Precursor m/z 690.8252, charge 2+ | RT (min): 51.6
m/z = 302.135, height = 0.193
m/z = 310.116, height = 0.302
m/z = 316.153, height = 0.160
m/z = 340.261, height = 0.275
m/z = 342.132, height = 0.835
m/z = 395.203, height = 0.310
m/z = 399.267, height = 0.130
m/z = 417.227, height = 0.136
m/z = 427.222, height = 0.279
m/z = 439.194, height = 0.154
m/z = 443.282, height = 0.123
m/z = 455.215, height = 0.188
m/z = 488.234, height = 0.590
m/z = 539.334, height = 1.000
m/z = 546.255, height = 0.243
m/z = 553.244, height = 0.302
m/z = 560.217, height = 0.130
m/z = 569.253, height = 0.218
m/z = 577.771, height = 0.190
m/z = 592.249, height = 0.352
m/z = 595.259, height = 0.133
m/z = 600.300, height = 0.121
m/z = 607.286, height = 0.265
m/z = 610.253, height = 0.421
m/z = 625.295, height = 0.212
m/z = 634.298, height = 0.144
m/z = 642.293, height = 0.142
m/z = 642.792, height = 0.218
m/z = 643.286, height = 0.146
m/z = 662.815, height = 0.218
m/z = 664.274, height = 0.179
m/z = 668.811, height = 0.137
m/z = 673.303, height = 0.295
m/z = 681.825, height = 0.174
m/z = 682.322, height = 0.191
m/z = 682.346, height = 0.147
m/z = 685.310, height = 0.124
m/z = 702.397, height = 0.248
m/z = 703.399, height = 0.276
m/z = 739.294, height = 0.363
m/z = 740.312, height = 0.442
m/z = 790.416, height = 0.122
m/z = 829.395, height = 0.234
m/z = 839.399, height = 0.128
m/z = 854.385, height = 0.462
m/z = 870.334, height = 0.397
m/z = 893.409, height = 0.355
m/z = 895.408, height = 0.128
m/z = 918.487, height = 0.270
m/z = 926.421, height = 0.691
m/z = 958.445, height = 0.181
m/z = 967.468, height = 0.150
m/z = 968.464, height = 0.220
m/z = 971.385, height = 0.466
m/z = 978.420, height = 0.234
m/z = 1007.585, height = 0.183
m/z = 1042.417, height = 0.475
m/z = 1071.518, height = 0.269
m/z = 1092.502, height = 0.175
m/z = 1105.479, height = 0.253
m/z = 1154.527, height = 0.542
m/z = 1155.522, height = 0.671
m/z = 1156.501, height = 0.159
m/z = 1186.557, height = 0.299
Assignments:
  395.20 y3 +YGR
  682.35 y5 +C[Propionamide]L
  829.40 y6 +F
  958.45 y7 +E
  1071.52 y8 +L
  1186.56 y9 +D
  310.12 b3 +GHD
  681.83 precursor-H2O++
  682.32 precursor-NH3++
Top hit: GHDLEFC[Propionamide]LYGR (fairly high, 90%)
Modified residues: propionamide on C7 | Formula: C61H89N17O18S | Theoretical neutral mass: 1379.6292 Da | Backbone bonds with an ion: 6 of 10

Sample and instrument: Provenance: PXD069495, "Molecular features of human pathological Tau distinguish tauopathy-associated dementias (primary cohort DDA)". The analysed material came from Homo sapiens. Proteins were digested with trypsin. Recorded on timsTOF Pro.